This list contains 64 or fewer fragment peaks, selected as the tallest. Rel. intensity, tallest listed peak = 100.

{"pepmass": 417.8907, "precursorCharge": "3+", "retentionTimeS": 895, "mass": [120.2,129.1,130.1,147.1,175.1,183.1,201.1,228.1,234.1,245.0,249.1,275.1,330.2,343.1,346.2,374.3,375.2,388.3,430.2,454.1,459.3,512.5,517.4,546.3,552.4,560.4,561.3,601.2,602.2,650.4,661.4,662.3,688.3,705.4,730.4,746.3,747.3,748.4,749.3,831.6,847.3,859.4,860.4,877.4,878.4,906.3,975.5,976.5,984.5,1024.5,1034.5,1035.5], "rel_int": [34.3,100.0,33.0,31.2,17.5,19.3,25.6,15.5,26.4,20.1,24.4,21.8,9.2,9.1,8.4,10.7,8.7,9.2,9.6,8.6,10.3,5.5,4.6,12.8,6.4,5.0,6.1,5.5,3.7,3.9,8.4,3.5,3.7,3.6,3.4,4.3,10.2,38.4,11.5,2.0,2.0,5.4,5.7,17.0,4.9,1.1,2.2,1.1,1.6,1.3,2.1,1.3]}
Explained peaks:
147.1,y1 +K
275.1,y2 +K
388.3,y3 +L
459.3,y4 +A
546.3,y5 +S
183.1,y5+++
661.4,y6 +D
748.4,y7 +S
877.4,y8 +E
1024.5,y9 +F
228.1,b2 +LN
129.1,y1-H2O
730.4,y7-H2O
859.4,y8-H2O
860.4,y8-NH3
430.2,y8-H2O++
688.3,b6-H2O
847.3,b8-NH3
120.2,Imm-F
662.3,y6 M+1
749.3,y7 M+1
878.4,y8 M+1
Sequences that fit:
- LNFESDSALKK (confidence 99%)
Formula: C55H90N14O19; Calculated mass: 1250.6507 Da; Precursor error: -0.3 ppm; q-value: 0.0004; Taxon: Xenopus laevis

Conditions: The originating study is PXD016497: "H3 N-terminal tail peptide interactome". The origin of the sample is Xenopus laevis. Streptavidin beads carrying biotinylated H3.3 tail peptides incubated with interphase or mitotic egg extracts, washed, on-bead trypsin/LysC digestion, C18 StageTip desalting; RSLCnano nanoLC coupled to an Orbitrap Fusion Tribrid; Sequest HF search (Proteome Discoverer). The protease used was trypsin. Fragmentation method: HCD. Fragments were measured at unit resolution, so match them within 0.5 m/z.